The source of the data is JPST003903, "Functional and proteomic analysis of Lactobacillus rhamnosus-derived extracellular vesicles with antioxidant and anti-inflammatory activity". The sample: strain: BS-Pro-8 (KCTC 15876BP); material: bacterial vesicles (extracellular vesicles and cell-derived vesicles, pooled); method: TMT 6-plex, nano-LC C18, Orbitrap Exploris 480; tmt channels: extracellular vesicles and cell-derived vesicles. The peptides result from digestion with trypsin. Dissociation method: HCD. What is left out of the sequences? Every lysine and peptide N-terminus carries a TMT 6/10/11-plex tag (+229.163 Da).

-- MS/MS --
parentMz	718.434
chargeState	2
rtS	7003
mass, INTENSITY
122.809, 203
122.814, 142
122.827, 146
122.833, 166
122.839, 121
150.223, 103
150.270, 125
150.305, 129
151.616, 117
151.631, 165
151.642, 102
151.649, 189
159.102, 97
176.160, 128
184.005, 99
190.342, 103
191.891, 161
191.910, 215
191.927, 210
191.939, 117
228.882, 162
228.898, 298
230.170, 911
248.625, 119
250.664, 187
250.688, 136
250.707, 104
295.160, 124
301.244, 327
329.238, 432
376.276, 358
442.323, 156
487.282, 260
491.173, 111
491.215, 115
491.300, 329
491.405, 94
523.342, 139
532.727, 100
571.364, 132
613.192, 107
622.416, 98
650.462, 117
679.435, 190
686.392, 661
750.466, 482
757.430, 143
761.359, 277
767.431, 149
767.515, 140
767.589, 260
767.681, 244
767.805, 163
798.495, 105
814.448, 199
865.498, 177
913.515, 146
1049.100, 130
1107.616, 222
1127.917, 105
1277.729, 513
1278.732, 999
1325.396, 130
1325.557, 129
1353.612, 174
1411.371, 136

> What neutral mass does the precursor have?
1434.853 Da, calculated as (m/z − 1.00728) × 2.

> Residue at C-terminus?
It is lysine (K).

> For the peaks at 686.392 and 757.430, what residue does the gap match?
The two peaks differ by 71.038; this matches alanine (A), residue mass 71.037.

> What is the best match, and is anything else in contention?
1. VLEDAGVFK (confidence 99%)

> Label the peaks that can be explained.
* 230.170 = whole tag
* 301.244 = a1
* 329.238 = b1
* 376.276 = y1
* 442.323 = b2
* 523.342 = y2
* 571.364 = b3
* 622.416 = y3
* 679.435 = y4
* 686.392 = b4
* 750.466 = y5
* 757.430 = b5
* 814.448 = b6
* 865.498 = y6
* 913.515 = b7
* 1107.616 = y8

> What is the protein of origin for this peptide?
Galactose-1-phosphate uridylyltransferase (galT, Q29ZI7), residues 461 to 469.

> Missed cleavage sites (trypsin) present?
Missed sites: 0.